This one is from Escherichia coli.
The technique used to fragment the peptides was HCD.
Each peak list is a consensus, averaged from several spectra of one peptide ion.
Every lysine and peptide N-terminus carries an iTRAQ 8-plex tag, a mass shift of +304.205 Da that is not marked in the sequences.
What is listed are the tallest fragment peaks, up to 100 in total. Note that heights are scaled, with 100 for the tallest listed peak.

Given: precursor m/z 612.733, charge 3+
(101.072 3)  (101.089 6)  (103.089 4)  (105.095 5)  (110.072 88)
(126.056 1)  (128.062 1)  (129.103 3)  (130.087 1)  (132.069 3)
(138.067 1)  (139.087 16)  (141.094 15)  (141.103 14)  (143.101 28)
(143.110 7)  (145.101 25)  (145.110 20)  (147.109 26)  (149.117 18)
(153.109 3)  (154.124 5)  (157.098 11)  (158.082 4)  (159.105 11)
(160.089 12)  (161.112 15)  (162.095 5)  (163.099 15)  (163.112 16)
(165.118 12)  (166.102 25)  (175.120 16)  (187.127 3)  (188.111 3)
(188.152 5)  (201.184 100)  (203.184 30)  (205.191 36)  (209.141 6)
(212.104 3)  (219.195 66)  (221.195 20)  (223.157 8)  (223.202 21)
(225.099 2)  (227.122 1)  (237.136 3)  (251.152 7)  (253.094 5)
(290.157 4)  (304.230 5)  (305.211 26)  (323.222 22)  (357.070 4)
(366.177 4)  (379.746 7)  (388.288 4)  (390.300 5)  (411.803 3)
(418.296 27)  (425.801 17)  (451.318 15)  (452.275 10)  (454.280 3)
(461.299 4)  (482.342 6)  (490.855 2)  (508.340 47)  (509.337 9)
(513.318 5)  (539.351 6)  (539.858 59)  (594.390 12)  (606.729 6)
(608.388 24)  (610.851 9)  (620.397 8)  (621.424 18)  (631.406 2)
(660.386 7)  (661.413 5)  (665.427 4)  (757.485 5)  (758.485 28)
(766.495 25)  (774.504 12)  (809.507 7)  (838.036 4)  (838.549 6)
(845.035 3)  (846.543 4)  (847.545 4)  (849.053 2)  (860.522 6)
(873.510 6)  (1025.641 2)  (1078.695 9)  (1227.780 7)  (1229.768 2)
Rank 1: LKLDHLGK (confident, 99%)
PTMs: only the fixed ones
Chemical formula: C63[13C]21H146N21[15N]3O20
Share of listed intensity explained: 31%
Source protein: Succinate dehydrogenase flavoprotein subunit (sdhA, P0AC41)
Location: 313-320
Taxon: Escherichia coli
Order not fixed by the main ion series: none
Labelled peaks: imm. H 110.072; b4²⁺ 539.858; y2 508.340; y4 758.485; b1 418.296; tag ion 305.211; b5²⁺ 608.388; y3 621.424; b2²⁺ 425.801; y1 451.318; y2 iso1 509.337; y4²⁺ 379.746; b3²⁺ 482.342; y5 873.510; p-H2O³⁺ 606.729; a1 390.300; int. KLD 661.413; int. LDH 366.177